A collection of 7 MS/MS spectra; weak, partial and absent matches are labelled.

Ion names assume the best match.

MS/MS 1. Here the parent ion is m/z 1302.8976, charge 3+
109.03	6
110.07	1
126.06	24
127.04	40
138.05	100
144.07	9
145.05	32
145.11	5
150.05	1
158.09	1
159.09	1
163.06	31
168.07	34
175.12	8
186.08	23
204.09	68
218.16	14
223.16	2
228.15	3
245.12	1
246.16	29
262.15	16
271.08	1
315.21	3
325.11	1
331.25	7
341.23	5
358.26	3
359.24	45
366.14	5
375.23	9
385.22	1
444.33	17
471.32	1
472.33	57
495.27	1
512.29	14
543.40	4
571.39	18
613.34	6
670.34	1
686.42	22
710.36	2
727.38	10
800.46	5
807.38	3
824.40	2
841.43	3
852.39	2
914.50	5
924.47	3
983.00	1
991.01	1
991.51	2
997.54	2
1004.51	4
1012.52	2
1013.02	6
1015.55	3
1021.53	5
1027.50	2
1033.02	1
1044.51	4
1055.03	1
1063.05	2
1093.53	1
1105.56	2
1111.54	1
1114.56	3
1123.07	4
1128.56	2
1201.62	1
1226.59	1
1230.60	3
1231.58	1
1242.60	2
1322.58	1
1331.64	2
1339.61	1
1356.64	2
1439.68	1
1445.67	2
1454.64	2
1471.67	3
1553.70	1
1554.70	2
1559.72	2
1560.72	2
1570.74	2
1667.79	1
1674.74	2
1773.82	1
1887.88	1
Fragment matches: 138.05 is oxonium HexNAc fragment; 204.09 is oxonium HexNAc; 472.33 is b3; 359.24 is b2; 168.07 is oxonium HexNAc-2H2O; 246.16 is b1; 186.08 is oxonium HexNAc-H2O; 686.42 is b5; 571.39 is b4; 444.33 is a3; 262.15 is y2; 218.16 is a1; 512.29 is y4; 727.38 is y6; 375.23 is y3; 144.07 is oxonium HexNAc fragment; 175.12 is y1; 331.25 is a2; 613.34 is y5; 914.50 is b7; 145.11 is tag ion; 366.14 is oxonium HexHexNAc; 800.46 is b6; 341.23 is b2-H2O; 1021.53 is Y0 2+; 1123.07 is Y1 2+; 543.40 is a4; 1015.55 is b8; 841.43 is y7; 1471.67 is y12; 997.54 is b8-H2O; 1454.64 is y12-NH3; 710.36 is y6-NH3; 824.40 is y7-NH3; 1554.70 is y13-NH3 isotope; 1128.56 is y9; 1027.50 is y8; 1356.64 is y11; 1570.74 is y13; 1242.60 is y10; 110.07 is Imm-H; 159.09 is Imm-W; 495.27 is y4-NH3; 1553.70 is y13-NH3; 1111.54 is y9-NH3; 1339.61 is y11-NH3; 245.12 is y2-NH3; 158.09 is y1-NH3; 1201.62 is b9
Call: (+144.10)-TILVDNNTWNNTHISR with an N-glycan of composition HexNAc2Hex9 (+1864.634 Da) (unlocalised)
Assignment confidence: probable, 90%
Also possible: none
Neutral mass: 3905.671 Da

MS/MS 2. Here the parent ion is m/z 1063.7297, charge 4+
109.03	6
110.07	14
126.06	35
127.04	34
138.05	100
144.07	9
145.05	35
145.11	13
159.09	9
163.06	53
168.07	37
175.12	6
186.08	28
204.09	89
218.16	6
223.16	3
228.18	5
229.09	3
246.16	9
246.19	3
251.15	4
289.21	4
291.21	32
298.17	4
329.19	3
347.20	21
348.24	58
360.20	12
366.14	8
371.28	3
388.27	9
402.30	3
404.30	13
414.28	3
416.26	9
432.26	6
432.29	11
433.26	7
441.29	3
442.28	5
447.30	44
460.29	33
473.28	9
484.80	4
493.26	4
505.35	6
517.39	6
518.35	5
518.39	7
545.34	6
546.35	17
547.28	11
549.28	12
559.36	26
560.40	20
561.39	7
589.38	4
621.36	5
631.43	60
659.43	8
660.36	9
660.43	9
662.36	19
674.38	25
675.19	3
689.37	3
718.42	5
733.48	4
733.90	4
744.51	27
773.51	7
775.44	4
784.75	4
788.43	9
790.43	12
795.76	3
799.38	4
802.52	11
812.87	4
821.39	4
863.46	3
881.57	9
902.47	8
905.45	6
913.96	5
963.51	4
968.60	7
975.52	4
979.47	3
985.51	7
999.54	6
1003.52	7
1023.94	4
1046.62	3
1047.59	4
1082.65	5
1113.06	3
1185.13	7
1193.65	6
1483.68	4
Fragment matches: no assignments
Call: unassigned
Neutral mass: 4250.890 Da

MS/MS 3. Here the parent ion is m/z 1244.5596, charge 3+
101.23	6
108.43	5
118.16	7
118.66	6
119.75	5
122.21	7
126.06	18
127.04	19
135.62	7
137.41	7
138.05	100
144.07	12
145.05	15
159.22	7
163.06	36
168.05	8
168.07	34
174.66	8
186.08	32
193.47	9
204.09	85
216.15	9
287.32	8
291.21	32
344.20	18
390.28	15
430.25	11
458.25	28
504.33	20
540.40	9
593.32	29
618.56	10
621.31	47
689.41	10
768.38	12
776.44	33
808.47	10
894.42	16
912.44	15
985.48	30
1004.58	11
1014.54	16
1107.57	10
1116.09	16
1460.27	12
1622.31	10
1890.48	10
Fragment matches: 138.05 is oxonium HexNAc fragment; 204.09 is oxonium HexNAc; 621.31 is b4; 168.07 is oxonium HexNAc-2H2O; 776.44 is y6; 291.21 is y1; 186.08 is oxonium HexNAc-H2O; 593.32 is a4; 458.25 is b3; 504.33 is y3; 344.20 is b2; 1014.54 is Y0 2+; 1116.09 is Y1 2+; 894.42 is b7-H2O; 912.44 is b7; 390.28 is y2; 144.07 is oxonium HexNAc fragment; 768.38 is b5; 430.25 is a3; 689.41 is y5; 216.15 is b1
Call: (+144.10)-AQNYFGSIN(+1702.58)ISNANVK(+144.10) via the M+1 peak
Assignment confidence: probable, 90%
Also possible: none
Share of listed intensity explained: 67%
Neutral mass: 3730.657 Da (M+1 peak)
Stretches of unproven order: G6-S7, I8-I10, N12-A13

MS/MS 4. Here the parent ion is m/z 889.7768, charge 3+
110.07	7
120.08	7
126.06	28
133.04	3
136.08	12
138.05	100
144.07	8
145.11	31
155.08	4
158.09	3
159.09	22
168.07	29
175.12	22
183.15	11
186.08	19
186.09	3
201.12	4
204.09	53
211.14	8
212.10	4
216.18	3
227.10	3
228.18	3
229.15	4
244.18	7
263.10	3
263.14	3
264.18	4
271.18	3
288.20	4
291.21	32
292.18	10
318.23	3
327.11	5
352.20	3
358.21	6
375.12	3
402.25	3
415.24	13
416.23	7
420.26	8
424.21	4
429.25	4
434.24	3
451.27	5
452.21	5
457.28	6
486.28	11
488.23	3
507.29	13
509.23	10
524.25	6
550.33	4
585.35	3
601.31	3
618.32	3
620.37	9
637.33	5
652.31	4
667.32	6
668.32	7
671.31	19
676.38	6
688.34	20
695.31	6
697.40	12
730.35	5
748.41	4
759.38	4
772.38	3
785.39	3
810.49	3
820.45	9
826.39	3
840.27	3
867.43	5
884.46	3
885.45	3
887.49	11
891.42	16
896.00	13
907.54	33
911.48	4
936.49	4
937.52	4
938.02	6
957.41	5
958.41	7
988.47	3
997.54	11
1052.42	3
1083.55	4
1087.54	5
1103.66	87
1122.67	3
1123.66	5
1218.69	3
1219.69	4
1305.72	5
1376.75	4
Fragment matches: 138.05 is oxonium HexNAc fragment; 1103.66 is y9; 204.09 is oxonium HexNAc; 907.54 is y7; 145.11 is tag ion; 168.07 is oxonium HexNAc-2H2O; 175.12 is y1; 688.34 is b6; 671.31 is b6-NH3; 186.08 is oxonium HexNAc-H2O; 415.24 is b3; 896.00 is Y0 2+; 697.40 is y5; 136.08 is Imm-Y; 183.15 is internal-PI-CO; 486.28 is b4; 997.54 is Y1 2+; 211.14 is internal-PI; 144.07 is oxonium HexNAc fragment; 244.18 is b1; 120.08 is Imm-F; 457.28 is internal-VPIF; 358.21 is internal-PIF; 451.27 is y3; 867.43 is b8-NH3; 1305.72 is y11; 1376.75 is y12; 288.20 is y2; 550.33 is y4; 1219.69 is y10 isotope; 271.18 is y2-NH3; 434.24 is y3-NH3; 884.46 is b8; 158.09 is y1-NH3; 216.18 is a1; 810.49 is y6; 1218.69 is y10; 263.14 is internal-VY; 785.39 is b7
Call: (+144.10)-VGNASDPVPIFVYIR carrying about 876 Da of N-glycan of unsettled composition
Assignment confidence: probable, 90%
Also possible: none
Neutral mass: 2666.309 Da

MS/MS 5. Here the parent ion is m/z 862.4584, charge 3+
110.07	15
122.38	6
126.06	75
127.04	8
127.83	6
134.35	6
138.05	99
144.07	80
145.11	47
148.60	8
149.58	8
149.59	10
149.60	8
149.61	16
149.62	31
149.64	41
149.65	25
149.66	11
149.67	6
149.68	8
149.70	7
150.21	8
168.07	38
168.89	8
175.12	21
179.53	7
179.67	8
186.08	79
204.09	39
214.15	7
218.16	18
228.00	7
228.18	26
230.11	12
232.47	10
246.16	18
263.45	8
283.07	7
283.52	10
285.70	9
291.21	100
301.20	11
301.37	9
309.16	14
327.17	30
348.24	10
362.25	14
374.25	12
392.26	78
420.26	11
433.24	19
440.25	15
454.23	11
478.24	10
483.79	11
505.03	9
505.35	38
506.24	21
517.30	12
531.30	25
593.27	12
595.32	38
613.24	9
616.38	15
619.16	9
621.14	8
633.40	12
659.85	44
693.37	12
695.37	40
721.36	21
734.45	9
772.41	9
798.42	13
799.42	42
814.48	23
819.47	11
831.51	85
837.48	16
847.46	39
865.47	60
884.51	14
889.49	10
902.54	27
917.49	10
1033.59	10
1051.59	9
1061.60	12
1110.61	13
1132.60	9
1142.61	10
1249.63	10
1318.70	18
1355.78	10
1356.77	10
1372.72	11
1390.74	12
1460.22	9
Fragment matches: 291.21 is y1; 138.05 is oxonium HexNAc fragment; 831.51 is y6; 144.07 is oxonium HexNAc fragment; 186.08 is oxonium HexNAc-H2O; 392.26 is y2; 865.47 is b5; 145.11 is tag ion; 659.85 is b9 2+; 695.37 is b10 2+; 204.09 is oxonium HexNAc; 847.46 is b5-H2O; 168.07 is oxonium HexNAc-2H2O; 595.32 is b8 2+; 505.35 is y3; 327.17 is internal-PTQ; 902.54 is y7; 531.30 is b7 2+; 814.48 is y12 2+; 506.24 is b3; 433.24 is b5 2+; 1318.70 is b9; 246.16 is b1; 218.16 is a1; 837.48 is a5; 440.25 is internal-PTQI; 616.38 is y4-NH3; 309.16 is internal-PTQ-H2O; 1110.61 is Y0 2+; 1061.60 is b7; 593.27 is b4; 633.40 is y4; 230.11 is internal-TQ; 374.25 is y2-H2O; 454.23 is internal-PVQE; 1142.61 is y9-NH3; 478.24 is a3; 1033.59 is a7; 1355.78 is y11; 734.45 is y5
Call: (+144.10)-TMESK(+144.10)PVQEAPTQITK(+144.10) and O-linked sugar of composition HexNAc1Hex1 (+365.132 Da), position not fixed by the fragments
Assignment confidence: probable, 90%
Also possible: none
Neutral mass: 2584.353 Da

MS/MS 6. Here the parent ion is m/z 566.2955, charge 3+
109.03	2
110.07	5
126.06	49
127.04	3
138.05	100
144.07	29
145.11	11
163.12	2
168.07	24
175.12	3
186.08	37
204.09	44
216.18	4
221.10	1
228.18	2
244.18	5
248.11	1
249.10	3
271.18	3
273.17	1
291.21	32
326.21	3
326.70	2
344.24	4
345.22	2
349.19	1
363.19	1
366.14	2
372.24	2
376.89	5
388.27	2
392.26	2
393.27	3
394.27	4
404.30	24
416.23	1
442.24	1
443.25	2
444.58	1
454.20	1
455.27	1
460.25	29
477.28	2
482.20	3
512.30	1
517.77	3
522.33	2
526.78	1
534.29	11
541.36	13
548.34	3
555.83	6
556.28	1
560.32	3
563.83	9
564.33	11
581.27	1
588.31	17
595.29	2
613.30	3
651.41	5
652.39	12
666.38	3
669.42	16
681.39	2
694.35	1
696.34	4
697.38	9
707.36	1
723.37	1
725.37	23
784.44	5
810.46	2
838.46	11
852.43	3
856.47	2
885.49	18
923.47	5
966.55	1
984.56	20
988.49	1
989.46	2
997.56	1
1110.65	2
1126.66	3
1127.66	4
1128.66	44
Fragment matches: 138.05 is oxonium HexNAc fragment; 1128.66 is Y0; 204.09 is oxonium HexNAc; 186.08 is oxonium HexNAc-H2O; 291.21 is y1; 144.07 is oxonium HexNAc fragment; 460.25 is b3; 168.07 is oxonium HexNAc-2H2O; 404.30 is y2; 725.37 is b5; 885.49 is y6; 588.31 is b4; 669.42 is y4; 541.36 is y3; 652.39 is y4-NH3; 838.46 is b6; 145.11 is tag ion; 697.38 is a5; 244.18 is b1; 110.07 is Imm-H; 651.41 is y4-H2O; 784.44 is y5; 376.89 is Y0 3+; 216.18 is a1; 666.38 is Y1 2+; 271.18 is y3 2+; 482.20 is internal-TDQH; 560.32 is a4; 326.70 is y4-NH3 2+; 443.25 is y6 2+; 345.22 is b2; 810.46 is a6; 366.14 is oxonium HexHexNAc; 444.58 is Y1 3+; 707.36 is b5-H2O; 442.24 is b3-H2O; 363.19 is b5 2+
Call: (+144.10)-VT(+568.21)DQHIK(+144.10)
Assignment confidence: probable, 90%
Also possible: none
Share of listed intensity explained: 73%
Neutral mass: 1695.865 Da
Stretches of unproven order: none

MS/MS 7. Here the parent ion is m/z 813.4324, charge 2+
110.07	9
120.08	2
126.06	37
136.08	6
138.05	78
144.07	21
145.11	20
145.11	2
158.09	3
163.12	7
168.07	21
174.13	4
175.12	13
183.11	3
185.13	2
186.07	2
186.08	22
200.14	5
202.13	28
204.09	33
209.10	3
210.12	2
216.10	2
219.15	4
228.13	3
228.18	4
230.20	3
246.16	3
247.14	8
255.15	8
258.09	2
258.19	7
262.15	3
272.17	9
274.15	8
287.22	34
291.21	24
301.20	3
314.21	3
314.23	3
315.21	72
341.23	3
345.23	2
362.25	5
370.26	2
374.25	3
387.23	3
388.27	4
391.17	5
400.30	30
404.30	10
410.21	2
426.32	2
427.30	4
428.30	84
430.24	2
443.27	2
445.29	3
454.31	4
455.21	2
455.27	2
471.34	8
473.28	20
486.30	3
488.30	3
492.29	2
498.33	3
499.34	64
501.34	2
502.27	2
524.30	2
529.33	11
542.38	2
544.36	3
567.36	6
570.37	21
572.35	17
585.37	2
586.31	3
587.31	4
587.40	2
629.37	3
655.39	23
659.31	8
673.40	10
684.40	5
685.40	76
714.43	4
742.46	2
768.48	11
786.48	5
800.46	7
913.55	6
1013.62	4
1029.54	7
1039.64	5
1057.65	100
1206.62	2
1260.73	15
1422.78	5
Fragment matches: 1057.65 is Y0; 138.05 is oxonium HexNAc fragment; 204.09 is oxonium HexNAc; 655.39 is b5-H2O; 186.08 is oxonium HexNAc-H2O; 168.07 is oxonium HexNAc-2H2O; 144.07 is oxonium HexNAc fragment; 473.28 is b3; 145.11 is tag ion; 572.35 is b4; 1260.73 is Y1; 175.12 is y1; 529.33 is Y0 2+; 768.48 is b6-H2O; 673.40 is b5; 272.17 is y2; 255.15 is y2-NH3; 800.46 is y7; 258.19 is b1; 567.36 is y5-H2O; 786.48 is b6; 230.20 is a1; 486.30 is y4; 544.36 is a4; 445.29 is a3; 158.09 is y1-NH3; 455.27 is b3-H2O; 585.37 is y5; 345.23 is b2
Call: (+144.10)-LSQVTLPR + O-linked sugar of composition HexNAc2Hex1 (+568.212 Da) (site open)
Assignment confidence: probable, 90%
Also possible: none
Neutral mass: 1624.850 Da

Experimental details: Sample from Mus musculus. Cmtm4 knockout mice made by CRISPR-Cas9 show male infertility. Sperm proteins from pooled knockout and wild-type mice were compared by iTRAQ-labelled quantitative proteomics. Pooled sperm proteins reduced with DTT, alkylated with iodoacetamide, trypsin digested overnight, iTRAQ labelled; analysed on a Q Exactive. Conditions of this sample: material: sperm; itraq mix: Cmtm4 knockout and wild type. Proteins were cut into peptides with trypsin. Instrument of acquisition: Q Exactive.